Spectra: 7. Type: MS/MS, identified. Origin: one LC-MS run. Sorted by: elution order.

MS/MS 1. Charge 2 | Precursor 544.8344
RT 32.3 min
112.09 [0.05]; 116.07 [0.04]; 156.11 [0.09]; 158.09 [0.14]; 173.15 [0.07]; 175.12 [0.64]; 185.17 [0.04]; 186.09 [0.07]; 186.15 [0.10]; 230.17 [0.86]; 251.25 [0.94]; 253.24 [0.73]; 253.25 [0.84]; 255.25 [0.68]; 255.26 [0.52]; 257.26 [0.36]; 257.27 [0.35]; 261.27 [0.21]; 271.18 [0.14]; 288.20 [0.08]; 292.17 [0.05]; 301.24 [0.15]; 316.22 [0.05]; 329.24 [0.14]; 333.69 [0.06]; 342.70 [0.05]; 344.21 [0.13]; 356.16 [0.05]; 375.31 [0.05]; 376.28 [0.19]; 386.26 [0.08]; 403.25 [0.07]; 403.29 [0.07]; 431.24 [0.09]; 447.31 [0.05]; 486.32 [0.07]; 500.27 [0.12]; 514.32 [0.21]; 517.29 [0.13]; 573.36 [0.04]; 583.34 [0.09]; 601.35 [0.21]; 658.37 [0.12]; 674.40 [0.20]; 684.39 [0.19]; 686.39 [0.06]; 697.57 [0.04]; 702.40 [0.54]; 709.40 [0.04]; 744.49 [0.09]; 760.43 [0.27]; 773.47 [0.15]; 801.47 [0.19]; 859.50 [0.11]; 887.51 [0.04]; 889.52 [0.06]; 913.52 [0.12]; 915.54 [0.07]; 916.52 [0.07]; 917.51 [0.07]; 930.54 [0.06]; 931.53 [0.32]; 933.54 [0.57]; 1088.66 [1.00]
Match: [+229.1629]-VGQSTVLR [confident]
Theoretical neutral mass: 1087.6552 Da | Precursor error: -0.9 ppm | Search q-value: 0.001
Interpreted peaks:
112.09  imm(R-17)
158.09  y1-17
175.12  y1
230.17  intact tag
271.18  y2-17
288.20  y2
301.24  a1
329.24  b1
386.26  b2
486.32  a3
514.32  b3
573.36  a4
583.34  b4-18
601.35  b4
674.40  a5
684.39  b5-18
686.39  y6-17
702.40  b5
760.43  y7
773.47  a6
801.47  b6
1088.66  precursor

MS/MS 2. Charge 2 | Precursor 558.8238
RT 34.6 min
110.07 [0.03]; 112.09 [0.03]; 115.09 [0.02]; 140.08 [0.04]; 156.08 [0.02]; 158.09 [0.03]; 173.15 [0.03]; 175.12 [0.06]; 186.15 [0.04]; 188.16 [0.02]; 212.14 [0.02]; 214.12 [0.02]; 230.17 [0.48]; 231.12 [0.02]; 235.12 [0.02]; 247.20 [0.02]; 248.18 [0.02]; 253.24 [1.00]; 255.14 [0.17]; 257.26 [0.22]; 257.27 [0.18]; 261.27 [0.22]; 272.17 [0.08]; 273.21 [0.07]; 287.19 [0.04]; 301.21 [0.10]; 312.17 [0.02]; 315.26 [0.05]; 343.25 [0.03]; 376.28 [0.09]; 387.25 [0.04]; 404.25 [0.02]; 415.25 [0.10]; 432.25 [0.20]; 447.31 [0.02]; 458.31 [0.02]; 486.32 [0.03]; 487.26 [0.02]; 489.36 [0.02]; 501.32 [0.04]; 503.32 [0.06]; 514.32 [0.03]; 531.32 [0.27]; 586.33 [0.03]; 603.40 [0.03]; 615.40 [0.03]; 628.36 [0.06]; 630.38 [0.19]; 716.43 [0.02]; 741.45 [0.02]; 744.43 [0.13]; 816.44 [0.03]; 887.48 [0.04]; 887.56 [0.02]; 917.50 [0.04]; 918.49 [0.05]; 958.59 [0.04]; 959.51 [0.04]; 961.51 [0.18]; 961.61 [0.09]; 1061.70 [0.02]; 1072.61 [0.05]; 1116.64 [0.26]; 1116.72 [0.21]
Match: [+229.1629]-AMVVNTPR [confident]
Theoretical neutral mass: 1115.6324 Da | Precursor error: +0.6 ppm | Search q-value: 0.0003
Interpreted peaks:
112.09  imm(R-17)
158.09  y1-17
175.12  y1
230.17  intact tag
255.14  y2-17
272.17  y2
273.21  a1
301.21  b1
404.25  a2
432.25  b2
487.26  y4
503.32  a3
531.32  b3
586.33  y5
630.38  b4
716.43  a5
744.43  b5
816.44  y7
1116.64  precursor

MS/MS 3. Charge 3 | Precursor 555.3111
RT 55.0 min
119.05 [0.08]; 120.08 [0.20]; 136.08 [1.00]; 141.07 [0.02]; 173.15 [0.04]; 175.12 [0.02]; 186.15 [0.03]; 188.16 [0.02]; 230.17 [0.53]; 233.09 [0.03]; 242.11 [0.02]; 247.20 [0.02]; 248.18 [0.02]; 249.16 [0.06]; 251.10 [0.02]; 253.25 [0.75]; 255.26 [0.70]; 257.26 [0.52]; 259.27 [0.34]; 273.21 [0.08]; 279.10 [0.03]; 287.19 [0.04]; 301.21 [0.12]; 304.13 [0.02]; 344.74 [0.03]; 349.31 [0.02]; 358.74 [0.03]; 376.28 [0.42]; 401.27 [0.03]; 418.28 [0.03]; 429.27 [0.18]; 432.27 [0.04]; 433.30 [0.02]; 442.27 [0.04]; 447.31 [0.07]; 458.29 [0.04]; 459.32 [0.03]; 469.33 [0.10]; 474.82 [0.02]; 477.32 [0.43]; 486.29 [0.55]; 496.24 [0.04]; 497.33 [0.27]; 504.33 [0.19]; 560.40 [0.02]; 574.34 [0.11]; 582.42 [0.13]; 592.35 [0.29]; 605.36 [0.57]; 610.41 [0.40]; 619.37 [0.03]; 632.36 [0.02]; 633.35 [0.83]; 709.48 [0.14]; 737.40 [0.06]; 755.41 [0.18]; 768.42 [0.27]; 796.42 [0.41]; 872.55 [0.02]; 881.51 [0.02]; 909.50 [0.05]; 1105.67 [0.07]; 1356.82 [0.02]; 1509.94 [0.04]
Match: [+229.1629]-AQGFYIYDTK[+229.1629] [confident]
Theoretical neutral mass: 1662.9023 Da | Precursor error: +5.5 ppm | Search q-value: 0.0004
Interpreted peaks:
120.08  imm(F)
136.08  imm(Y)
230.17  intact tag
251.10  int. YD-28
273.21  a1
279.10  int. YD
301.21  b1
376.28  y1
401.27  a2
429.27  b2
458.29  a3
459.32  y2-18
477.32  y2
486.29  b3
574.34  y3-18
592.35  y3
605.36  a4
633.35  b4
737.40  y4-18
755.41  y4
768.42  a5
796.42  b5
881.51  a6
909.50  b6

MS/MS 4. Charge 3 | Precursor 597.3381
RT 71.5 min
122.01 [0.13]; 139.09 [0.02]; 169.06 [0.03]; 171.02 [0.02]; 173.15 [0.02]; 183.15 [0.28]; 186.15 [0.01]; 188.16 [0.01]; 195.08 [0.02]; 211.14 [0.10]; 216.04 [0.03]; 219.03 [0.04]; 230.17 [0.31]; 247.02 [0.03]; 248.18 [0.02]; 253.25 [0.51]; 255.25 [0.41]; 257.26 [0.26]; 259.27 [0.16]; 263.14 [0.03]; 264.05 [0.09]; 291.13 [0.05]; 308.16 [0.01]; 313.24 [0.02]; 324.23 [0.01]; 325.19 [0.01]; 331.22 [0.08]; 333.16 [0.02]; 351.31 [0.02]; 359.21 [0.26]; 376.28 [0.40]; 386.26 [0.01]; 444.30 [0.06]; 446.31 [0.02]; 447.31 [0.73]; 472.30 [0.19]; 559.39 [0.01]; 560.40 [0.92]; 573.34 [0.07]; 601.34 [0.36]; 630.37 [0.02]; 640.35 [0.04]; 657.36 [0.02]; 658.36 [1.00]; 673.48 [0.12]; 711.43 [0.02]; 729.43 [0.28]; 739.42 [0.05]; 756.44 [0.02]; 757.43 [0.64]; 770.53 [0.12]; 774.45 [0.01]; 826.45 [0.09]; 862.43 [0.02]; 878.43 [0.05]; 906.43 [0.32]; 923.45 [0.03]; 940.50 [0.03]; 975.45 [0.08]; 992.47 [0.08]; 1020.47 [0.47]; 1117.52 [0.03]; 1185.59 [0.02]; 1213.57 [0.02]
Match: [+229.1629]-ELEGVC[+45.9877]NPIIAK[+229.1629] [fairly confident]
Interpreted peaks:
183.15  int. PI-28
211.14  int. PI
230.17  intact tag
264.05  int. C[+45.9877]N
324.23  int. PII
325.19  int. NPI
331.22  a1
359.21  b1
376.28  y1
444.30  a2
447.31  y2
472.30  b2
560.40  y3
573.34  a3
601.34  b3
630.37  a4
640.35  b4-18
658.36  b4
673.48  y4
729.43  a5
739.42  b5-18
757.43  b5
770.53  y5
878.43  a6
906.43  b6
992.47  a7
1020.47  b7
1117.52  b8
1213.57  b9-17

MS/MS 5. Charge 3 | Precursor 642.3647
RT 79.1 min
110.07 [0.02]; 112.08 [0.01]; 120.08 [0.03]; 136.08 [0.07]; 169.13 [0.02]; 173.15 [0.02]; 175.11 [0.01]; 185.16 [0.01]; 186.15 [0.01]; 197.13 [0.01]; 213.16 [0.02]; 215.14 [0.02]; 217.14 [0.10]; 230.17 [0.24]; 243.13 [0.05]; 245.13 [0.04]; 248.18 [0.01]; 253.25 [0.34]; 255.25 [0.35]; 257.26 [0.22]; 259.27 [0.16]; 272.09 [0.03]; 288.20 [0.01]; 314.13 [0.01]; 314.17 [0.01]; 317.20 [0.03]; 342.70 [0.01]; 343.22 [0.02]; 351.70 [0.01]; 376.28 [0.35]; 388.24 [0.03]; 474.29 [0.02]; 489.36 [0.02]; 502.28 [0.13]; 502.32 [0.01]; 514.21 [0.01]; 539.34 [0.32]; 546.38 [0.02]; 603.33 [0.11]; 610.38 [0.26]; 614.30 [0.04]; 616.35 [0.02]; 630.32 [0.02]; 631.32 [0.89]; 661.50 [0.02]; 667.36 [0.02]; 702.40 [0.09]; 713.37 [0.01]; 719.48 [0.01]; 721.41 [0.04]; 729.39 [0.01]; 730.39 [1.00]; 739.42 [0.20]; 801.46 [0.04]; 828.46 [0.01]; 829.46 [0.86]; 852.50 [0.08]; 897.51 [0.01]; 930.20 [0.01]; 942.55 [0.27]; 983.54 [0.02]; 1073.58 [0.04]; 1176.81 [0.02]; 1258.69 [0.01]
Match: [+229.1629]-SANEVVLMIEAYK[+229.1629] [confident]
Theoretical neutral mass: 1924.0745 Da | Precursor error: -1.2 ppm | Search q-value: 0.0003 | From protein: DUF3700 domain-containing protein (KIW84_014940, A0A9D5BPE0) | Residues: 99-111
Interpreted peaks:
136.08  imm(Y)
185.16  int. VL-28
213.16  int. VL
215.14  int. IE-28
217.14  int. LM-28
230.17  intact tag
243.13  int. IE
245.13  int. LM
314.17  int. IEA
317.20  b1
376.28  y1
388.24  b2
474.29  a3
502.28  b3
539.34  y2
603.33  a4
610.38  y3
614.30  b4-17
631.32  b4
702.40  a5
713.37  b5-17
721.41  y4-18
730.39  b5
739.42  y4
801.46  a6
829.46  b6
852.50  y5
942.55  b7
983.54  y6
1073.58  b8

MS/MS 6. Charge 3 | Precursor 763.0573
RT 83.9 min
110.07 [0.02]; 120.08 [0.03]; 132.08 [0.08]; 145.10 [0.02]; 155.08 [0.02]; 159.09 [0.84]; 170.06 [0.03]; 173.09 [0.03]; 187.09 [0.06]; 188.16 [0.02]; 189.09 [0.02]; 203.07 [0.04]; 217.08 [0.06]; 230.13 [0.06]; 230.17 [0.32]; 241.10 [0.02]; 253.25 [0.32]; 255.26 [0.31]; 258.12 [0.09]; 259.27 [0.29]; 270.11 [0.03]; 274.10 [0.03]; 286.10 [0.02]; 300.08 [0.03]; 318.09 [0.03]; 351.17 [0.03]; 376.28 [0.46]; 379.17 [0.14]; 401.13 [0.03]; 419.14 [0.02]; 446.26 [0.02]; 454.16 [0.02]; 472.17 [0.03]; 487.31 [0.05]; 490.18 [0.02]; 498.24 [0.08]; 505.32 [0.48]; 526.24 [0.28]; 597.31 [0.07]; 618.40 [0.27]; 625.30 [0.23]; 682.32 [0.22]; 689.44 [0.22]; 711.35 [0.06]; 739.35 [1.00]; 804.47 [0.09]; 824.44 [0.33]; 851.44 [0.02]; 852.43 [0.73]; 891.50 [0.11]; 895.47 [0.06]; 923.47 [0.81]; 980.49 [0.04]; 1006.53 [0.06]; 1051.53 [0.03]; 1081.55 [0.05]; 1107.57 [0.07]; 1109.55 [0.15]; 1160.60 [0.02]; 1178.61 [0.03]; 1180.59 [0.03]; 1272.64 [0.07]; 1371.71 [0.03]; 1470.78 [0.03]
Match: [+229.1629]-C[+45.9877]FVGGLAWATDSDALEK[+229.1629] [fairly confident]
From protein: RRM domain-containing protein (KIW84_074274, A0A9D5A092) | Residues: 10-26
Interpreted peaks:
120.08  imm(F)
145.10  int. AT-28
155.08  int. AT-18
159.09  imm(W)
173.09  int. AT
189.09  int. TD-28
203.07  int. DS
217.08  int. TD
230.13  int. AW-28
230.17  intact tag
258.12  int. AW
274.10  int. SDA
300.08  int. DSD-18
318.09  int. DSD
351.17  a1
376.28  y1
379.17  b1
419.14  int. TDSD
487.31  y2-18
498.24  a2
505.32  y2
526.24  b2
597.31  a3
618.40  y3
625.30  b3
682.32  b4
689.44  y4
711.35  a5
739.35  b5
804.47  y5
824.44  a6
852.43  b6
891.50  y6
895.47  a7
923.47  b7
1006.53  y7
1081.55  a8
1107.57  y8
1109.55  b8
1160.60  y9-18
1178.61  y9
1180.59  b9

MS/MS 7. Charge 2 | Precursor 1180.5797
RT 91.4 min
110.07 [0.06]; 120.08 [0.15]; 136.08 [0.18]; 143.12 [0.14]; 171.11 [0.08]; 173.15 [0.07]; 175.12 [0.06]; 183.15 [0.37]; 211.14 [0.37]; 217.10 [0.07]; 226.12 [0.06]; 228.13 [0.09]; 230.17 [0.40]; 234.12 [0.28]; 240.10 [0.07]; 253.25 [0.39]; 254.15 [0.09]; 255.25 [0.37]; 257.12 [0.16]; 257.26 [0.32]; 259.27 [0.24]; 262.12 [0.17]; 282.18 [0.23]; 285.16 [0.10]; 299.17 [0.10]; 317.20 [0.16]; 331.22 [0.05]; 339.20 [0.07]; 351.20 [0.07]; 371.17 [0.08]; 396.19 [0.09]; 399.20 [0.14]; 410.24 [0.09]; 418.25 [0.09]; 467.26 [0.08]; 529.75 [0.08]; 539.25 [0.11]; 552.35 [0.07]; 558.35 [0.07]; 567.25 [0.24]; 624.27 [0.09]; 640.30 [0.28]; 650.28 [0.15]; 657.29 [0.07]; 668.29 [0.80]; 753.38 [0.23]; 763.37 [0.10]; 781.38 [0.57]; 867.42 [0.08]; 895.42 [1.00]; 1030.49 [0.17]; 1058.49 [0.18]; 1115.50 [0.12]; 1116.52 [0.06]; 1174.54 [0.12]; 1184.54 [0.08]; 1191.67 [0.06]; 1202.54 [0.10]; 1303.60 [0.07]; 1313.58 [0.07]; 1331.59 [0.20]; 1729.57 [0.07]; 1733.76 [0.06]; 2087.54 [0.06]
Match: [+229.1629]-STC[+45.9877]TINYGSELPLAQGINFG [fairly confident]
Interpreted peaks:
120.08  imm(F)
136.08  imm(Y)
230.17  intact tag
257.12  int. AQG
282.18  int. PLA
285.16  int. GIN
299.17  int. QGI
317.20  b1
410.24  int. PLAQ
418.25  b2
467.26  int. PLAQG
539.25  a3
567.25  b3
640.30  a4
650.28  b4-18
668.29  b4
753.38  a5
763.37  b5-18
781.38  b5
867.42  a6
895.42  b6
1030.49  a7
1058.49  b7
1115.50  b8
1174.54  a9
1184.54  b9-18
1202.54  b9
1331.59  b10

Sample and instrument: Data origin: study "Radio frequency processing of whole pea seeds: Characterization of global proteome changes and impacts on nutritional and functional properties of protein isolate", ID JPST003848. The biological material was derived from Lathyrus oleraceus subsp. oleraceus. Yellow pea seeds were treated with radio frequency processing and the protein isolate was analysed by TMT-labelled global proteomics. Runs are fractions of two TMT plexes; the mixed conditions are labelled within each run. Sample details: material: seed protein isolate. The protein sample was treated with trypsin for digestion. Source instrument: Q Exactive.